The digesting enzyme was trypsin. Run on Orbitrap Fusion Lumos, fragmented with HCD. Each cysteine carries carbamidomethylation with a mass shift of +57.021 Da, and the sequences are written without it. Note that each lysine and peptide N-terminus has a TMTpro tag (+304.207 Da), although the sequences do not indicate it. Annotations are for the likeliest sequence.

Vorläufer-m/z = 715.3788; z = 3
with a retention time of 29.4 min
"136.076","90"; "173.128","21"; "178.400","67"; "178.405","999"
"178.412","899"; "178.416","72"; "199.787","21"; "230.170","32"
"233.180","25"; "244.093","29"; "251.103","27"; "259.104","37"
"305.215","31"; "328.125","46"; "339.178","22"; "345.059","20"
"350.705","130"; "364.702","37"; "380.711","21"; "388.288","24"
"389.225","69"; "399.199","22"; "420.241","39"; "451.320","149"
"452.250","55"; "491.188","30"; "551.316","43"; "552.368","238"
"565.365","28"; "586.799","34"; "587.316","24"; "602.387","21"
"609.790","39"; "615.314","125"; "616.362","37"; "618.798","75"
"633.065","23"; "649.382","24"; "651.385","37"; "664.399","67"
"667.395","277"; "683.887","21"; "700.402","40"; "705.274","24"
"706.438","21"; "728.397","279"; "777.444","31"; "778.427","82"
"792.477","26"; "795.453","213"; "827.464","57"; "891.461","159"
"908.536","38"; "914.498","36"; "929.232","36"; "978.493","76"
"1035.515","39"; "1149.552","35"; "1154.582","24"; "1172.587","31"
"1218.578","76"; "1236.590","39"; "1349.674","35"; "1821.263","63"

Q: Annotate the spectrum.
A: y1 = 451.320, y2 = 552.368, y3 = 667.395, y4 = 795.453, y5 = 908.536, b1 = 452.250, b2 = 615.314, b3 = 728.397, b4 = 891.461, b5 = 978.493, b6 = 1035.515, b7 = 1149.552, b8 = 1236.590, b9 = 1349.674, y3-18 = 649.382, y4-18 = 777.444, y4-17 = 778.427, y4-18^2 = 389.225, b2-64 = 551.316, b3-64 = 664.399, b4-64 = 827.464, b5-64 = 914.498, b8-64 = 1172.587, b8-18 = 1218.578, a2 = 587.316, a3 = 700.402, SGN internal = 259.104, imm Y = 136.076, cleaved tag = 305.215

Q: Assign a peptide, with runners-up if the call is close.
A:
1. M[Oxidation]YIYSGNSLQDTK (prob. 99%)

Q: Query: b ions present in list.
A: b1, b2, b3, b4, b5, b6, b7, b8 and b9.